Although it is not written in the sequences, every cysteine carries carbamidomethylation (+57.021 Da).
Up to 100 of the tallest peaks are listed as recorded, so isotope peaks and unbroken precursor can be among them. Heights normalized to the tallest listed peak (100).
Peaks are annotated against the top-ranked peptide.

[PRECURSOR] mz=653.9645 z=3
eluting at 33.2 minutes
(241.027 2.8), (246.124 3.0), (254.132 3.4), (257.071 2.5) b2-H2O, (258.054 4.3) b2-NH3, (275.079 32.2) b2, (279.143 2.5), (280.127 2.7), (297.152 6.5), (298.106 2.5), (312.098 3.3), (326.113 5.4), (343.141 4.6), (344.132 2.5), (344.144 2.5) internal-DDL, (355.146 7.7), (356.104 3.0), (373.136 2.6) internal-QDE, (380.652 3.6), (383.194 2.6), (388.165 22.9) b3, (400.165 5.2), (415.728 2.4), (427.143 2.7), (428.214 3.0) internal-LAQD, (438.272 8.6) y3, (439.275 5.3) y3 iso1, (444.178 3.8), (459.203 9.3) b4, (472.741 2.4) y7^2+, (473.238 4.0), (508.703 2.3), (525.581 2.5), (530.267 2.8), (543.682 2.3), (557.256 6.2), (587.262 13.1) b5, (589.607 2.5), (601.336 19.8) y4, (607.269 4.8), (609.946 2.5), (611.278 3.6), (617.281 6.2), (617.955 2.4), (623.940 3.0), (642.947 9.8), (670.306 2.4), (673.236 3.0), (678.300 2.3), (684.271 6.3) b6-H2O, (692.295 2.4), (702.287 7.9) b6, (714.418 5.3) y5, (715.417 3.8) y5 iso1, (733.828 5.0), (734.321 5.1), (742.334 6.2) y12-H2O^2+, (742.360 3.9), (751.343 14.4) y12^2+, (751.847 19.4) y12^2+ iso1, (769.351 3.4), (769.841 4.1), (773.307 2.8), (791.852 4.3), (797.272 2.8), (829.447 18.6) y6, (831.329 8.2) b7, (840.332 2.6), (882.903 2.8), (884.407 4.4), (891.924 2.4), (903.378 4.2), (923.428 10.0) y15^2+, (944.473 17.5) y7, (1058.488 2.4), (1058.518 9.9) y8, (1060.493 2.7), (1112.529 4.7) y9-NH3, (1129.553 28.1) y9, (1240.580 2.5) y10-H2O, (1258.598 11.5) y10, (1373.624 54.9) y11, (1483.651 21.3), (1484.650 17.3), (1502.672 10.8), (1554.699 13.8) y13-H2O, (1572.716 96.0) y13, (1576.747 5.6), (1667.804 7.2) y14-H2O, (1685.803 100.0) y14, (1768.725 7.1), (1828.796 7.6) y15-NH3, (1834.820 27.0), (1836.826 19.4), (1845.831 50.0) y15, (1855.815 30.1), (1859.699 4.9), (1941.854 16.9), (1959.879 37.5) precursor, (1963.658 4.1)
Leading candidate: NCLAQDEANDDLYYKK - 0.99
Formula: C83H126N22O31S | Precursor error: +1.9 ppm | Matched intensity: 66% | Bonds covered: 13 of 15 | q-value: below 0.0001 | Measured neutral mass: 1958.872 Da | Order taken from the database: Y14-K16

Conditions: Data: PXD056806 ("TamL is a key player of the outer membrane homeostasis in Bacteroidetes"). Species sampled: Flavobacterium johnsoniae. Experimental condition: medium: CYE medium. Proteolysis was carried out with trypsin. Recorded on timsTOF Pro.